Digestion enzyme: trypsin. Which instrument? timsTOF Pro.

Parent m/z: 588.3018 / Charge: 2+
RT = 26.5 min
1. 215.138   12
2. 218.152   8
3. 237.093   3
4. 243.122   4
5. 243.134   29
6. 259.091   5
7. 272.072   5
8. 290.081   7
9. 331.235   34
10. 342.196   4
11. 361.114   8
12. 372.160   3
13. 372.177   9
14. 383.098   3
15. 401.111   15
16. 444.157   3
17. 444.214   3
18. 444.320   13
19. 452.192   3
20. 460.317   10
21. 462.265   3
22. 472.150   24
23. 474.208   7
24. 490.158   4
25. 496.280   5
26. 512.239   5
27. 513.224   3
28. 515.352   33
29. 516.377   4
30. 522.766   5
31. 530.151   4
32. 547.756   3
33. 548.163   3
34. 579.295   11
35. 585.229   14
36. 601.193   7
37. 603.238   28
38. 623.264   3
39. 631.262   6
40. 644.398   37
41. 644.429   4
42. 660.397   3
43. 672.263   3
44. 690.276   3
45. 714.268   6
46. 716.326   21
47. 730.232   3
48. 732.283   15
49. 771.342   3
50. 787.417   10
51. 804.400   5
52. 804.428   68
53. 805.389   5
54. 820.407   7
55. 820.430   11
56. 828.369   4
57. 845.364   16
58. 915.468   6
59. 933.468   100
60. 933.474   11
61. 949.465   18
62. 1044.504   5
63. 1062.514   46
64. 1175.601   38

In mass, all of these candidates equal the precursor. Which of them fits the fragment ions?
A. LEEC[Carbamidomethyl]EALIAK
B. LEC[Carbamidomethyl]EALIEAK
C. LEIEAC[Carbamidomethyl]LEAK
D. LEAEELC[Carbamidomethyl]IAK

The answer is LEEC[Carbamidomethyl]EALIAK, option A. Matches among the b and y ions: 12 for A, 7 for B, 5 for C and 6 for D.

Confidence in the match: firm
Annotation: a2 (215.138), y2 (218.152), b2 (243.134), internal-EE (259.091), internal-EC[Carbamidomethyl]-H2O (272.072), internal-EC[Carbamidomethyl] (290.081), y3 (331.235), b3 (372.177), y4 (444.320), internal-EC[Carbamidomethyl]EA (490.158), y5 (515.352), internal-EEC[Carbamidomethyl]E (548.163), p-H2O++ (579.295), y6 (644.398), b6-H2O (714.268), b6 (732.283), y7 (804.428), b7 (845.364), y8-H2O (915.468), y8 (933.474), y9-H2O (1044.504), y9 (1062.514), p (1175.601)